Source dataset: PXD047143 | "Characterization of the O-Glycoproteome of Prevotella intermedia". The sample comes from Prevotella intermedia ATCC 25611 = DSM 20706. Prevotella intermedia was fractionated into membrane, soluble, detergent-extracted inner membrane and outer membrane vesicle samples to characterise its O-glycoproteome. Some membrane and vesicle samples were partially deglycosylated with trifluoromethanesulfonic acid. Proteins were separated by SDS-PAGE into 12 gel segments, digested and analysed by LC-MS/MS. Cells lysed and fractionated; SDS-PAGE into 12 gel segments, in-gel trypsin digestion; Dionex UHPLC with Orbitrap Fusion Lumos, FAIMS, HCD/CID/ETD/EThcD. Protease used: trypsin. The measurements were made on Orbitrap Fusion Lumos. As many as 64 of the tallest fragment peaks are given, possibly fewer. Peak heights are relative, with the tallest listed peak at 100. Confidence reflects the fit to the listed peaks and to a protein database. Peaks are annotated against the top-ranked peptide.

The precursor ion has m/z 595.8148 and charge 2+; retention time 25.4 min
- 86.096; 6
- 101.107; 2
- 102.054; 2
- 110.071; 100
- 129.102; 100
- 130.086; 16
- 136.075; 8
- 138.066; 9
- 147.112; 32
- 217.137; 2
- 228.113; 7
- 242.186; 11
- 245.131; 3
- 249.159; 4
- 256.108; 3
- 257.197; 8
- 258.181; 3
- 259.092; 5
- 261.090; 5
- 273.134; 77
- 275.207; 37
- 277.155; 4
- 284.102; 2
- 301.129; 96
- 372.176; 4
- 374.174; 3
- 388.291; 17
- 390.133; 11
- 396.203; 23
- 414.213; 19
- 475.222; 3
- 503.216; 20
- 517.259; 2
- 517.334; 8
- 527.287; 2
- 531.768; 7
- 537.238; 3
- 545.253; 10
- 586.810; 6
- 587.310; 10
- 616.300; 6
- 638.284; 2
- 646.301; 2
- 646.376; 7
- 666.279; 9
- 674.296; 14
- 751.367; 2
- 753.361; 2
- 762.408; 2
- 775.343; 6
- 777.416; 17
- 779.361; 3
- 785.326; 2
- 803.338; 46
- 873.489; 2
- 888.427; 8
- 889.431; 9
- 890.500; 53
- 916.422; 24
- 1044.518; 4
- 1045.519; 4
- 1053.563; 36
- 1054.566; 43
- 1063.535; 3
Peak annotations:
147.112,y1+ +K
275.207,y2+ +K
388.291,y3+ +I
517.334,y4+ +E
646.376,y5+ +E
777.416,y6+ +M
890.500,y7+ +L
1053.563,y8+ +Y
527.287,y8++
301.129,b2+ +HY
414.213,b3+ +L
545.253,b4+ +M
674.296,b5+ +E
803.338,b6+ +E
916.422,b7+ +I
1044.518,b8+ +K
129.102,y1-H2O+
130.086,y1-NH3+
257.197,y2-H2O+
258.181,y2-NH3+
396.203,b3-H2O+
785.326,b6-H2O+
517.259,a4+
646.301,a5+
775.343,a6+
888.427,a7+
586.810,parent-H2O++
217.137,internal LM-CO
242.186,internal IK
245.131,internal LM
249.159,internal YL-CO
259.092,internal EE
261.090,internal ME
277.155,internal YL
372.176,internal EEI
374.174,internal LME
390.133,internal MEE
503.216,internal LMEE
537.238,internal YLME
86.096,imm. L/I
101.107,imm. K
102.054,imm. E
110.071,imm. H
136.075,imm. Y
1045.519,b8+ isotope
1054.566,y8+ isotope
Call: HYLMEEIKK 99%
Modifications: none | Calculated monoisotopic mass: 1189.6165 Da | Matched intensity: 84% | Cleavages seen: 8 of 8 | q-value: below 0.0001